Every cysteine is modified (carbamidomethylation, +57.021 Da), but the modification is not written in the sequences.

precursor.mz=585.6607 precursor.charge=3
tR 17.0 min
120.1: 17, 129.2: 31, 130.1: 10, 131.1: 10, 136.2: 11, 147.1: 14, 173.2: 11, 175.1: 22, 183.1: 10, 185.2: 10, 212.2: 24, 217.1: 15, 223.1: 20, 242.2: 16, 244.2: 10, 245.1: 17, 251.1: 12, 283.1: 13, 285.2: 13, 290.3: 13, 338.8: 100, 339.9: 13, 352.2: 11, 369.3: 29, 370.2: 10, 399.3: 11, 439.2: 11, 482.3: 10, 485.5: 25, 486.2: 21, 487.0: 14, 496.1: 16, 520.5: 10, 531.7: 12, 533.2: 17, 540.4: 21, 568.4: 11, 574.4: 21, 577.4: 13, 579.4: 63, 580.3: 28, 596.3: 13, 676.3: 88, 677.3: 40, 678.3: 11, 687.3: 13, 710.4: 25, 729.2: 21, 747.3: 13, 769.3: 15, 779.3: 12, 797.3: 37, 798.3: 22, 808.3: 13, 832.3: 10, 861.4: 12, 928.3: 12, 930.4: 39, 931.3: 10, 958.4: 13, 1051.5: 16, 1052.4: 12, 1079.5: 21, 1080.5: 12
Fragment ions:
| m/z | ion |
|---|---|
| 175.1 | y1 +R |
| 369.3 | y3 +PP |
| 185.2 | y3^2 |
| 482.3 | y4 +L |
| 579.4 | y5 +P |
| 676.3 | y6 +P |
| 338.8 | y6^2 |
| 747.3 | y7 +A |
| 861.4 | y8 +N |
| 958.4 | y9 +P |
| 687.3 | y13^2 |
| 285.2 | b2 +RQ |
| 596.3 | b5 +PTL |
| 710.4 | b6 +N |
| 797.3 | b7 +S |
| 399.3 | b7^2 |
| 1079.5 | b10 +PNA |
| 540.4 | b10^2 |
| 779.3 | b7-H2O |
| 129.2 | a1 |
| 370.2 | y3+i |
| 677.3 | y6+i |
| 798.3 | b7+i |
| 1080.5 | b10+i |
Ranked matches:
- RQPTLNSPNAPPLPPR, confident
Chemical formula: C77H127N25O22
Share of listed intensity explained: 51%
Bonds covered: 12 of 15
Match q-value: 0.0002
Protein: Sponge, isoform E (spg, Q9VAS8)
Residues whose order the peaks leave open: R1-Q2, T4-L5

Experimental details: Species in the dataset: Drosophila melanogaster and Homo sapiens. Protein digestion was performed with trypsin. Source instrument: Orbitrap Fusion. Low-resolution MS/MS; allow 0.5 m/z on fragment masses.